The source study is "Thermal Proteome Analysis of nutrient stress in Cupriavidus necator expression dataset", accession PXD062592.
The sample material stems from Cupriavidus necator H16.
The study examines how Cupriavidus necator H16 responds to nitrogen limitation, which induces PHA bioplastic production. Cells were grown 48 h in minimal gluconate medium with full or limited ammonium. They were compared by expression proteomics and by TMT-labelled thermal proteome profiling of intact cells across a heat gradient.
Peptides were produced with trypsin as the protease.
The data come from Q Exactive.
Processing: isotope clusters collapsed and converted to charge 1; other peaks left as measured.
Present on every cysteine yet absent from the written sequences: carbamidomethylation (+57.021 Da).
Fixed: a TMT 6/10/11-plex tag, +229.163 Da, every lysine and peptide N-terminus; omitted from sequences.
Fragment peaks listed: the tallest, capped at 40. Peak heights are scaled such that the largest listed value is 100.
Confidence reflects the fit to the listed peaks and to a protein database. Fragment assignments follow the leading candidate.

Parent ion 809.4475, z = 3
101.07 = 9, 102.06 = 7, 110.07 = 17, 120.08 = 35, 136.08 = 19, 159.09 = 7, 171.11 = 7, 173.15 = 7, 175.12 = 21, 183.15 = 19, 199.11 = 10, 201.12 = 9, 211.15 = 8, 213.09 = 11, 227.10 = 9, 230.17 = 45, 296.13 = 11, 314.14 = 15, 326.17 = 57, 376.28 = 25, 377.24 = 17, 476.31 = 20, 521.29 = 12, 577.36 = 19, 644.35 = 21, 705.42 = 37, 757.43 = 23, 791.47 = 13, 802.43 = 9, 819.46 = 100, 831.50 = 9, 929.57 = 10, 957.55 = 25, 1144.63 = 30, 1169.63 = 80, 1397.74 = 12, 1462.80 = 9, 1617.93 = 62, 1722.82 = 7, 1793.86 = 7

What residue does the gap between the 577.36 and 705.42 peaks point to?
Gap: 128.06 | Match: glutamine (Q) | Residue mass: 128.06

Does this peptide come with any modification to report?
No reportable modification.

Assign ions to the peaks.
{"175.12": "y1", "644.35": "y6", "757.43": "y7", "957.55": "y9", "1169.63": "y11", "1397.74": "y13", "377.24": "b1", "476.31": "b2", "577.36": "b3", "705.42": "b4", "819.46": "b5", "1144.63": "b8", "802.43": "b5-NH3", "791.47": "a5", "171.11": "int. LG", "183.15": "int. PI-CO", "201.12": "int. VT", "211.15": "int. PI", "213.09": "int. PD", "296.13": "int. PDT-H2O", "314.14": "int. PDT", "326.17": "int. PID", "101.07": "imm(Q)", "120.08": "imm(F)", "230.17": "tag ion"}

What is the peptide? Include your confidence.
* FVTQNPIDIPDTVLGQLGNR [almost certain, 99%]

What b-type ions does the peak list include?
b1, b2, b3, b4, b5 and b8.

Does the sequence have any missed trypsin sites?
None were missed.